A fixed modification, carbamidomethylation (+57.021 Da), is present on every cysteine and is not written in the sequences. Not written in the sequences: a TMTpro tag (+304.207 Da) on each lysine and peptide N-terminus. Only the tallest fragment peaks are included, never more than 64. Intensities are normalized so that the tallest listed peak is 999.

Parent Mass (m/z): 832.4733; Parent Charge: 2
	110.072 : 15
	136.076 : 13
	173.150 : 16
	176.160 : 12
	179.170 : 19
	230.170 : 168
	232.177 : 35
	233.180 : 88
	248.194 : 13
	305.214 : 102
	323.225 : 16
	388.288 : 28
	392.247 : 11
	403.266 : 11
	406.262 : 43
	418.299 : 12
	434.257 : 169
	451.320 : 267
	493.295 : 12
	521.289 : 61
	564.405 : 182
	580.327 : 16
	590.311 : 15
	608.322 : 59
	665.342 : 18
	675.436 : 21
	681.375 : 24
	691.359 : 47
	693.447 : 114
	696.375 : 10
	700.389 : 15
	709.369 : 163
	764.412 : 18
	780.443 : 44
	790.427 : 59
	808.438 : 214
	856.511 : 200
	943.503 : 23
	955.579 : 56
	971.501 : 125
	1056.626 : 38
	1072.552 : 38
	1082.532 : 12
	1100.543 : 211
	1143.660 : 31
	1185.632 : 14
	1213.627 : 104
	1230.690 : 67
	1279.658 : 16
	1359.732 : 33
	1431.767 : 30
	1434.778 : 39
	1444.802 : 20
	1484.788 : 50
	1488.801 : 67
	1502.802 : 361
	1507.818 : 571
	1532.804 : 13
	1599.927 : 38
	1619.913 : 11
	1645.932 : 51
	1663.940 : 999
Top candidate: ESSTVYELK [confident, 99%]
Calculated mass: 1662.9325 Da | Explained intensity: 66% | Bonds covered: 8 of 8 | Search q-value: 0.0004 | Organism: Python bivittatus
Peaks accounted for: 136.076 -> Y immonium, 305.214 -> cleaved tag, 406.262 -> a1, 434.257 -> b1, 451.320 -> y1, 493.295 -> a2, 521.289 -> b2, 564.405 -> y2, 580.327 -> a3, 590.311 -> b3-H2O, 608.322 -> b3, 675.436 -> y3-H2O, 681.375 -> a4, 691.359 -> b4-H2O, 693.447 -> y3, 709.369 -> b4, 780.443 -> a5, 790.427 -> b5-H2O, 808.438 -> b5, 856.511 -> y4, 943.503 -> a6, 955.579 -> y5, 971.501 -> b6, 1056.626 -> y6, 1072.552 -> a7, 1082.532 -> b7-H2O, 1100.543 -> b7, 1143.660 -> y7, 1185.632 -> a8, 1213.627 -> b8, 1230.690 -> y8, 1663.940 -> p

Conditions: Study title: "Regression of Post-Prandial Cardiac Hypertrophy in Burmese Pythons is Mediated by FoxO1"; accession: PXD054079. Biological source: Python bivittatus. The sample: material: heart ventricle tissue; mixed: pooled feeding timepoints (TMT multiplex). The sample was digested using trypsin. Measured on Q Exactive HF-X. Processing: isotope clusters collapsed and converted to charge 1; other peaks left as measured.